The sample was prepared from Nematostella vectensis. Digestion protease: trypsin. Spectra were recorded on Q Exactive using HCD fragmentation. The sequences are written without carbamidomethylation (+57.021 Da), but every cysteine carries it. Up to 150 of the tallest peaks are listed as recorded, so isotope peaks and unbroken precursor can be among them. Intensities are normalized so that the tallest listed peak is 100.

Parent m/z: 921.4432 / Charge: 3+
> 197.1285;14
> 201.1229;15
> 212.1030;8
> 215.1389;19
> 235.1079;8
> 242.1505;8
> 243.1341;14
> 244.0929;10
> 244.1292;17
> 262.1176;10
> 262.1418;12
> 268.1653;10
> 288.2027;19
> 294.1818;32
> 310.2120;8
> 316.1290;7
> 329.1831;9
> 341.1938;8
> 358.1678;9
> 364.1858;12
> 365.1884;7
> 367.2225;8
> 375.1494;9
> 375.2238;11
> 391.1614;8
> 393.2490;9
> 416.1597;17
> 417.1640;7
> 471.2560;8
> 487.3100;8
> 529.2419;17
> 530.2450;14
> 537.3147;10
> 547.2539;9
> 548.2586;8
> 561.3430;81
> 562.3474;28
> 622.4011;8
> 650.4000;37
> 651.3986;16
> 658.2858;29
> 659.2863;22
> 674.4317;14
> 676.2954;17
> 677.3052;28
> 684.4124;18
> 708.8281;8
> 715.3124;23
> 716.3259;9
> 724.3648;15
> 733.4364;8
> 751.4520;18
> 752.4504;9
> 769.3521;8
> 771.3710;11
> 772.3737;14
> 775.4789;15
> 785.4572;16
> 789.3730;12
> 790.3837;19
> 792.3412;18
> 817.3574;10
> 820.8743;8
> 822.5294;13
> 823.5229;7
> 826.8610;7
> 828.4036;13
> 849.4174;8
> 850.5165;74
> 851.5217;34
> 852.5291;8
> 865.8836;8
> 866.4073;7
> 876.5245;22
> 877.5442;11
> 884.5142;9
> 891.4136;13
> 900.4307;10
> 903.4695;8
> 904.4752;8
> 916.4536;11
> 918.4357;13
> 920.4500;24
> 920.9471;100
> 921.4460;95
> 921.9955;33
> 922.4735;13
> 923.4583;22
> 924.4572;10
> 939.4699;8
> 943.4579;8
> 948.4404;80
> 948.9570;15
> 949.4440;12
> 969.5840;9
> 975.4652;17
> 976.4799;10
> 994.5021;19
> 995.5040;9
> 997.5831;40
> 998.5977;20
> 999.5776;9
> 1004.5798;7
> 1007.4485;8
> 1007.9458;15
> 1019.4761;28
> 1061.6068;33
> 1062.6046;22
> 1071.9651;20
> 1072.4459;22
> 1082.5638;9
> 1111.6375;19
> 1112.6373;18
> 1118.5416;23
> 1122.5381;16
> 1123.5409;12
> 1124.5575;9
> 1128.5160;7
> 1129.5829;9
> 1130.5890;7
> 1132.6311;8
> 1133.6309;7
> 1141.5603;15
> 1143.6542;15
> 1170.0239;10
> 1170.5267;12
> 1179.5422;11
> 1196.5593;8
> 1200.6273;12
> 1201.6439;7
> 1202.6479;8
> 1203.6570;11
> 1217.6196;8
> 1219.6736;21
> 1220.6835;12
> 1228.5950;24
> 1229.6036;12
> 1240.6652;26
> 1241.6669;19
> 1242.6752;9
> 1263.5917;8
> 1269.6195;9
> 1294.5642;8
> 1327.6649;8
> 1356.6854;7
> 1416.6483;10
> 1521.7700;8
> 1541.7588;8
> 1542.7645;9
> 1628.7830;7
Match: TYQDFLVPSYSGGM[+15.9949]AGGMVTPIADIR
Match confidence: 90%
Modified residues: oxidation on M14; Theoretical neutral mass: 2761.3091 Da; Precursor error: -0.5 ppm; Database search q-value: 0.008; Precursor neutral mass: 2761.308 Da; Residues whose order the peaks leave open: T1-V7, P8-M14, G16-M18, I22-D24, I25-R26
Ions assigned: y2 = 288.2027, y5++ = 294.1818, y6 = 684.4124, y7 = 785.4572, b7-H2O = 849.4174, y8 = 884.5142, y18-NH3++ = 891.4136, y19-CH4SO++ = 916.4536, precursor+++ = 921.4460, y19++ = 948.4404, y11 = 1129.5829, y11 13C = 1130.5890, b10-H2O = 1196.5593, y12 = 1200.6273
Likely interfering peptide: YTNLNYIGEGAYGMVVAGVDNTTGER [z=3] - b6 = 769.3521, y7 = 792.3412, y10 = 1019.4761, y11 = 1118.5416